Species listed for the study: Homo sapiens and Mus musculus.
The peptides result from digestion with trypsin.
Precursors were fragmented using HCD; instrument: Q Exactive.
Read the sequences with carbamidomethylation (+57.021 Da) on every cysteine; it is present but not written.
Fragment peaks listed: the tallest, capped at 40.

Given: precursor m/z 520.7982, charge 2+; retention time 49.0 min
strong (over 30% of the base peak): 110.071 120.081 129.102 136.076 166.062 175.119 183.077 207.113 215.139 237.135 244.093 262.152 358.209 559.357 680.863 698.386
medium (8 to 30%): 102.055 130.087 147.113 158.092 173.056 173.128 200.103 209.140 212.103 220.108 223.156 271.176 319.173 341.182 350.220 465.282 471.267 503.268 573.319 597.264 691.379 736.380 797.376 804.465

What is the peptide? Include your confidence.
1. VHIGYLPNK | very strong, 99%

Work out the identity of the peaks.
110.071 [imm(H)]; 129.102 [y1-H2O]; 130.087 [y1-NH3]; 136.076 [imm(Y)]; 147.113 [y1]; 209.140 [a2]; 237.135 [b2]; 341.182 [y3-NH3]; 350.220 [b3]; 358.209 [y3]; 471.267 [y8++]; 691.379 [y6]; 804.465 [y7]

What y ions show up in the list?
y1, y3, y6, y7 and y8.

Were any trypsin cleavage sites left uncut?
Count: 0.

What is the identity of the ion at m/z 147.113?
You are looking at y1 at m/z 147.113, which corresponds to the last residue (K), charge 1+.